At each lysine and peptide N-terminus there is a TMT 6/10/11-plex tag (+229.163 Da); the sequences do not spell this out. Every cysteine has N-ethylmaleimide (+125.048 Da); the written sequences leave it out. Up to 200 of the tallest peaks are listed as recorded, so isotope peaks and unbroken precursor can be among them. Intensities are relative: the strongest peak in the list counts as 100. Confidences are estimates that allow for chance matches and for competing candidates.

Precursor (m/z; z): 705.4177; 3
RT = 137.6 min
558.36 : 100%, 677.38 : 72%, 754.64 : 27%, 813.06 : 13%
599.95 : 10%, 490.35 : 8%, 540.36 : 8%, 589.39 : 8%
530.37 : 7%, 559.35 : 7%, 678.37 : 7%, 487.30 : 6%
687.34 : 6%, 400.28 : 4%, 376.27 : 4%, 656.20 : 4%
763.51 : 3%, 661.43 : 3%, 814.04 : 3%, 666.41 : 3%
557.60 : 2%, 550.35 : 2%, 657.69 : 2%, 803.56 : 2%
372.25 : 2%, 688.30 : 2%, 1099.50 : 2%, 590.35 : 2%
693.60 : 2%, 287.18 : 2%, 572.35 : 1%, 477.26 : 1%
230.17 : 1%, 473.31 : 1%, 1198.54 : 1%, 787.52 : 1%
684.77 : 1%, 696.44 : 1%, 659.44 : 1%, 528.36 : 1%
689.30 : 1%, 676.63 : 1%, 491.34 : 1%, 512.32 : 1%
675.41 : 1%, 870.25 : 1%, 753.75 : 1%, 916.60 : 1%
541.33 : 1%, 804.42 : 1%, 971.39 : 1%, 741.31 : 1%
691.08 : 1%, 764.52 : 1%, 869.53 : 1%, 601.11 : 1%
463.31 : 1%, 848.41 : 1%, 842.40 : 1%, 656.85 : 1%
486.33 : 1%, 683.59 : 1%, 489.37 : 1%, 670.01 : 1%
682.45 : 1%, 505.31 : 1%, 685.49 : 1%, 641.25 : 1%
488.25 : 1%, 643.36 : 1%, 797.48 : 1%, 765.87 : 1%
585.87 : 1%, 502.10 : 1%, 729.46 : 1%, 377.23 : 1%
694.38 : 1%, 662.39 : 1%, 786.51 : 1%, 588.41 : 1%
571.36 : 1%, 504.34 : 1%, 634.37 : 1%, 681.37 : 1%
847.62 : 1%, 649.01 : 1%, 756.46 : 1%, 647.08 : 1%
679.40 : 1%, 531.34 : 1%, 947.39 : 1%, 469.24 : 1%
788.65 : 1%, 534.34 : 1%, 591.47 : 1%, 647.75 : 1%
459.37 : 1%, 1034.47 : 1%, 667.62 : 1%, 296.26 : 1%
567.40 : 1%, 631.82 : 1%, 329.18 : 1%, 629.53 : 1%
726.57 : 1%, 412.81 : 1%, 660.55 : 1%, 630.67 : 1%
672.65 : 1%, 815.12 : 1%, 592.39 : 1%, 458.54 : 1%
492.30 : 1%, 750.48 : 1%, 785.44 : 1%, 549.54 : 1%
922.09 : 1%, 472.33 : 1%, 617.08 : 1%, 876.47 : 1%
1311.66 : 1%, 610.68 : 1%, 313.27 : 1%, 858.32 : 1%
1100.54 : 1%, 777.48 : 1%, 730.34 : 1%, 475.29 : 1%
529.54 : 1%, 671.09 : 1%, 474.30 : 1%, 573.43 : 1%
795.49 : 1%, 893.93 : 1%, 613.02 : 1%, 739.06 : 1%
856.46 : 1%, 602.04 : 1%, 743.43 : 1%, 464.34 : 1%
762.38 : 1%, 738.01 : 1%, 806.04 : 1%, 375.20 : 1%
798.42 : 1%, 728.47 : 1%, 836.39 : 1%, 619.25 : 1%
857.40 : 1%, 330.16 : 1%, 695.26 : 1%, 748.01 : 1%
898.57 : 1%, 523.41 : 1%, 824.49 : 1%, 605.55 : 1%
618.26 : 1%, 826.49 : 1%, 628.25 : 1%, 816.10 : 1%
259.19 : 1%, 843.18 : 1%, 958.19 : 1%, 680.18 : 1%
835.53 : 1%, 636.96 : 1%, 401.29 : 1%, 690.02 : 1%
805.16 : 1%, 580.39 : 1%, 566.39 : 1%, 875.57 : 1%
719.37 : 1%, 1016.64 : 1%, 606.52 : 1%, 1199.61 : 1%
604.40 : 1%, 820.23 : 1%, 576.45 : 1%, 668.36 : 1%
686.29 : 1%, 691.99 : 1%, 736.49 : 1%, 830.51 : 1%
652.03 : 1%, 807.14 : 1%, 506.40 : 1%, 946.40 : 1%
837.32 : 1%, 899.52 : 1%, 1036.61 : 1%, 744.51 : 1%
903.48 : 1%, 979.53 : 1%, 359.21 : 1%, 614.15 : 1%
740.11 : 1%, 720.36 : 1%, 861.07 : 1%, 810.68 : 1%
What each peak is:
- y1, 376.27
- y1 isotope, 377.23
- b2, 400.28
- b2 isotope, 401.29
- y2, 490.35
- y2 isotope, 491.34
- b7++, 550.35
- y3, 589.39
- y3 isotope, 590.35
- b8++, 599.95
- y10++, 687.34
- b11-H2O++, 754.64
- b11++, 763.51
- b12++, 813.06
Assignment: VACITEQVLTLVNK (prob. 0.90)
Mods: only the fixed ones
Elemental formula: C89[13C]8H166N20[15N]2O27S
Error: +4.3 ppm
Explained intensity: 22%
Cleavages seen: 7 of 13
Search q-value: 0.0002
Source protein: Dolichyl-diphosphooligosaccharide--protein glycosyltransferase subunit 1 (Rpn1, Q91YQ5)
Position in protein: 476-489

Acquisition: Organism(s): Mus musculus. The enzyme used for digestion was trypsin. The peptide ions were fragmented by CID; the mass spectrometer was LTQ Orbitrap Velos. Fragment tolerance: 0.5 m/z.